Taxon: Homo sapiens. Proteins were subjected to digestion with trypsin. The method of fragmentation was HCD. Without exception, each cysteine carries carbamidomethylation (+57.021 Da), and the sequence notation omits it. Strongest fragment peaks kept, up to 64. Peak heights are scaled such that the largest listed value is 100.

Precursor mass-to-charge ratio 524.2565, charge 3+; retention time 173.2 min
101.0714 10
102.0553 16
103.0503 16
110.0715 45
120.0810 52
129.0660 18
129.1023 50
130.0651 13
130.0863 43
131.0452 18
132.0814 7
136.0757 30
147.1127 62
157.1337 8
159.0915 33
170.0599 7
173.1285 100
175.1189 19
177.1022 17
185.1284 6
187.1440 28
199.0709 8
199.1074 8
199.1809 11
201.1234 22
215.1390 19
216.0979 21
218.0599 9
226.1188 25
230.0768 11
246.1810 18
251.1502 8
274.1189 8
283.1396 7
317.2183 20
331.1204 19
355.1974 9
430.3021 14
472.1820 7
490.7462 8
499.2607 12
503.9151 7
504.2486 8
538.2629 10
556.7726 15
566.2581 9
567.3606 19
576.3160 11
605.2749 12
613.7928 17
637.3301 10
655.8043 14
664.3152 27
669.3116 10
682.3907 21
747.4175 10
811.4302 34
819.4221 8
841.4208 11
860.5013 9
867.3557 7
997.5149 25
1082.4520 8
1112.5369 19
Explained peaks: 147.11 (y(1) +K), 246.18 (y(2) +V), 317.22 (y(3) +A), 430.30 (y(4) +L), 567.36 (y(5) +H), 682.39 (y(6) +D), 811.43 (y(7) +E), 997.51 (y(8) +W), 499.26 (y(8)++), 1112.54 (y(9) +D), 556.77 (y(9)++), 613.79 (y(10)++ +N), 664.32 (y(11)++ +T), 131.05 (b(1) +[Carbamyl]-S), 129.10 (y(1)-H2O), 130.09 (y(1)-NH3), 490.75 (y(8)-NH3++), 605.27 (y(10)-NH3++), 655.80 (y(11)-NH3++), 226.12 (b(2)-H2O), 103.05 (a(1)), 157.13 (int LA-CO), 185.13 (int LA), 187.14 (int LT-CO), 215.14 (int LT), 216.10 (int TN), 230.08 (int ND), 251.15 (int HL), 102.06 (immonium E), 110.07 (immonium H), 159.09 (immonium W)
Assignment: [Carbamyl]-SLTNDWEDHLAVK - 0.99
Modified residues: carbamylation on the N-terminus
Error: +3.4 ppm
Cleavages seen: 12 of 12
Measured neutral mass: 1569.748 Da
Order not fixed by the main ion series: none